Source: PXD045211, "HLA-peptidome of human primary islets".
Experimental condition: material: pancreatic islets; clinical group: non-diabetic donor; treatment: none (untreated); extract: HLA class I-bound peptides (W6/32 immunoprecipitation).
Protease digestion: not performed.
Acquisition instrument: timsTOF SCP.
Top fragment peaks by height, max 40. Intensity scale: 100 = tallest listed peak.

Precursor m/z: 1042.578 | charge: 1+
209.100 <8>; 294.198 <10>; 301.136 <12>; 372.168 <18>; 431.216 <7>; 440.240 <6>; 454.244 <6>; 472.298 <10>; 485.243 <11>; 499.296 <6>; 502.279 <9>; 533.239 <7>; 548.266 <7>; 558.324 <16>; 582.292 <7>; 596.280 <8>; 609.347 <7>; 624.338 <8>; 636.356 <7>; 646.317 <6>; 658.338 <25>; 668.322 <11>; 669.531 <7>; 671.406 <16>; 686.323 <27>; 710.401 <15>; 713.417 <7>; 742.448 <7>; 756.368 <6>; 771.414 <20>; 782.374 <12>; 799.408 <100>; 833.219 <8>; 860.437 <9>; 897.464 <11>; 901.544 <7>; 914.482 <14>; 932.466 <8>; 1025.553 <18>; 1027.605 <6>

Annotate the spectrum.
799.408 (b7) | 686.323 (b6) | 658.338 (a6) | 771.414 (a7) | 372.168 (b3) | 1025.553 (prec-17) | 671.406 (y6) | 558.324 (y5) | 782.374 (b7-17) | 301.136 (b2) | 485.243 (b4) | 668.322 (b6-18) | 209.100 (int. HA) | 742.448 (y7)

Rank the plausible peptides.
YHALSNLPK
How sure: 0.99

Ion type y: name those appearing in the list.
y5, y6 and y7.